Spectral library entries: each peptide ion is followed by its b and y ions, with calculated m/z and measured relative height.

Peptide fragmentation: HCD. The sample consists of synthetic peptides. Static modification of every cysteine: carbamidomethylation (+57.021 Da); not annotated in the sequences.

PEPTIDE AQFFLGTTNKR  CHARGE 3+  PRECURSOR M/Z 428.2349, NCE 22
200.1030 [220] [b2]
338.6905 [40] [y6++]
347.1714 [20] [b3]
395.2325 [100] [y7++]
468.7667 [170] [y8++]
518.3045 [20] [y4]
542.3009 [999] [y9++]
606.3302 [50] [y10++]
619.3522 [10] [y5]
676.3737 [90] [y6]
789.4577 [70] [y7]

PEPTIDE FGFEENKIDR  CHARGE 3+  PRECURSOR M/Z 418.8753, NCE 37
175.1190 [999] [y1]
205.0972 [529] [b2]
266.1661 [40] [y4++]
290.1459 [380] [y2]
323.1876 [70] [y5++]
387.7089 [20] [y6++]
403.2299 [450] [y3]
452.2302 [40] [y7++]
525.7643 [30] [y8++]
531.3250 [180] [y4]
554.2751 [30] [y9++]
645.3679 [250] [y5]
774.4105 [250] [y6]
903.4531 [220] [y7]

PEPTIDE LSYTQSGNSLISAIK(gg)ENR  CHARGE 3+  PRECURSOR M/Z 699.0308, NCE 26
175.1190 [50] [y1]
201.1234 [230] [b2]
289.1619 [100] [y2]
330.6748 [30] [y4++]
364.1867 [40] [b3]
387.2169 [90] [y5++]
418.2045 [180] [y3]
422.7354 [90] [y6++]
465.2344 [110] [b4]
466.2514 [230] [y7++]
522.7935 [110] [y8++]
579.3355 [20] [y9++]
593.2930 [60] [b5]
622.8515 [30] [y10++]
660.3423 [509] [y4]
679.8730 [30] [y11++]
680.3250 [50] [b6]
708.3837 [200] [y12++]
751.8997 [420] [y13++]
773.4265 [330] [y5]
815.9290 [410] [y14++]
844.4636 [290] [y6]
851.3893 [40] [b8]
866.4528 [509] [y15++]
931.4955 [999] [y7]
938.4214 [140] [b9]
947.9845 [260] [y16++]
991.5005 [230] [y17++]
1044.5796 [350] [y8]
1051.5055 [120] [b10]
1157.6637 [50] [y9]
1164.5895 [30] [b11]
1244.6957 [40] [y10]
1415.7601 [30] [y12]
1502.7921 [30] [y13]

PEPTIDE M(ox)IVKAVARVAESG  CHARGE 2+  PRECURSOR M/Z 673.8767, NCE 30
163.0713 [90] [y2]
261.1267 [619] [b2]
292.1139 [30] [y3]
360.1952 [669] [b3]
443.2706 [50] [b8++]
488.2901 [50] [b4]
492.8048 [50] [b9++]
494.2827 [220] [y10++]
528.3234 [100] [b10++]
543.8170 [340] [y11++]
559.3272 [120] [b5]
592.8446 [220] [b11++]
600.3589 [30] [y12++]
618.3206 [80] [y6]
636.3607 [100] [b12++]
658.3956 [60] [b6]
689.3577 [300] [y7]
729.4327 [30] [b7]
788.4261 [470] [y8]
859.4632 [999] [y9]
885.5339 [30] [b8]
987.5582 [839] [y10]
1086.6266 [529] [y11]
1199.7107 [30] [y12]

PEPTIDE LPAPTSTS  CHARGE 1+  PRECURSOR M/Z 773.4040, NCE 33
211.1441 [120] [b2]
282.1812 [80] [b3]
379.2340 [60] [b4]
480.2816 [80] [b5]
492.2300 [999] [y5]
563.2672 [90] [y6]
660.3199 [240] [y7]

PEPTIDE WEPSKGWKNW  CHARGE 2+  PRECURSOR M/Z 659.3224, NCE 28
205.0972 [460] [y1]
316.1292 [440] [b2]
319.1401 [80] [y2]
447.2350 [60] [y3]
501.7614 [849] [y8++]
557.2775 [180] [b9++]
566.2827 [60] [y9++]
628.3090 [40] [b5]
633.3143 [20] [y4]
690.3358 [80] [y5]
818.4308 [30] [y6]
905.4628 [40] [y7]
1002.5156 [999] [y8]
1131.5582 [50] [y9]

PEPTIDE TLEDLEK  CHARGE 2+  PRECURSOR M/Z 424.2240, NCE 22
147.1128 [20] [y1]
215.1390 [300] [b2]
276.1554 [20] [y2]
344.1816 [10] [b3]
373.7002 [60] [y6++]
389.2395 [40] [y3]
459.2086 [10] [b4]
504.2664 [80] [y4]
633.3090 [999] [y5]
746.3931 [130] [y6]